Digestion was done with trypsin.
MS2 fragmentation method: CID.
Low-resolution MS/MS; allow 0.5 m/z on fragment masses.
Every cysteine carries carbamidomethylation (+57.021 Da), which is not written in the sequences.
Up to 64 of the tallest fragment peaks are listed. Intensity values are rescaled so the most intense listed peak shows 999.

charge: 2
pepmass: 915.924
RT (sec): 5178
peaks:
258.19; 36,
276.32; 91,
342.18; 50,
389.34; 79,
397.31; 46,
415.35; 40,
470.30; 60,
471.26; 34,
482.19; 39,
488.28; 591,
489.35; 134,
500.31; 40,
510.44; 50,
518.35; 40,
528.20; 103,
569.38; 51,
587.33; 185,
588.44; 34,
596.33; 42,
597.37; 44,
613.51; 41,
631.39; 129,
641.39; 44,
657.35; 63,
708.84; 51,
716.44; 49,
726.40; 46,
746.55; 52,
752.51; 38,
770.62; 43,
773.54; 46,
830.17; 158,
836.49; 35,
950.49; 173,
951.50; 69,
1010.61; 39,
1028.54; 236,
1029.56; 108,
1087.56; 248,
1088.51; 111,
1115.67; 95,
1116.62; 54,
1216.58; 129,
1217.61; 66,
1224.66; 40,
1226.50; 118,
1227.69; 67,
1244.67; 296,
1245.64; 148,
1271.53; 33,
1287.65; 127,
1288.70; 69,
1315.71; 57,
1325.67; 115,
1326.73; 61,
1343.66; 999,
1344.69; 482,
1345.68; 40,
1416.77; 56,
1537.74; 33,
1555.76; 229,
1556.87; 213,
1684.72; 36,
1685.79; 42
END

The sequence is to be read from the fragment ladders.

Precursor m/z 915.924 at 2+ works out to 1829.833 Da neutral mass.

The y series is read from the C-terminus and starts from water plus a proton (19.018):
y2 276.32: +257.30 = a gap that fits A + W, or C(+57.02) + P, or E + K/Q, or R + T (order open)
y4 488.28: +211.96 = a gap that fits D + P, or L/I + V (order open)
y5 587.33: +99.05 = V
y ion 950.49: +363.16 = residues not identified by this step
y ion 1087.56: +137.07 = H
y ion 1216.58: +129.02 = E
y ion 1287.65: +71.07 = A
y ion 1416.77: +129.12 = E
Step from the final y ion to the whole peptide (MH+): 414.07 = residues not identified by this step

Here is the b series, read from the N-terminus and starting from a proton (1.007):
b ion 415.35: +414.34 = residues not identified by this step
b ion 1028.54: +613.19 = residues not identified by this step
b ion 1115.67: +87.13 = S
b ion 1244.67: +129.00 = E
b ion 1343.66: +98.99 = V
b ion 1555.76: +212.10 = a gap that fits D + P, or L/I + V (order open)
b ion 1684.72: +128.96 = E
From the end of the b ladder to the whole peptide (MH+, less water): 128.11 = K/Q

Joining the ladders at b 1028.54 and y 950.49: 147.18 = F

Putting the steps together: (414.34 Da)EAEHFSEV(212.10 Da)E(K/Q). This is not a full sequence.

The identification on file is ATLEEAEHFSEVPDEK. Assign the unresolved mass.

Gap 414.34 -> ATLE (414.211)
Gap 212.10 -> PD (212.080)
Peptide mass: 1829.832 Da (calculated).

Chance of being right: 0.99
Annotated peaks: 276.32 y2, 397.31 b4-H2O, 415.35 b4, 470.30 y4-H2O, 488.28 y4, 489.35 y4 M+1, 569.38 y5-H2O, 587.33 y5, 588.44 y5 M+1, 597.37 b6-H2O, 708.84 y12^2+, 726.40 b7-H2O, 773.54 y13^2+, 830.17 y14^2+, 950.49 y8, 951.50 y8 M+1, 1010.61 b9-H2O, 1028.54 b9, 1029.56 b9 M+1, 1087.56 y9, 1088.51 y9 M+1, 1115.67 b10, 1116.62 b10 M+1, 1216.58 y10, 1217.61 y10 M+1, 1226.50 b11-H2O, 1227.69 b11-H2O M+1, 1244.67 b11, 1245.64 b11 M+1, 1287.65 y11, 1288.70 y11 M+1, 1315.71 a12, 1325.67 b12-H2O, 1326.73 b12-H2O M+1, 1343.66 b12, 1344.69 b12 M+1, 1416.77 y12, 1537.74 b14-H2O, 1555.76 b14, 1556.87 b14 M+1, 1684.72 b15, 1685.79 b15 M+1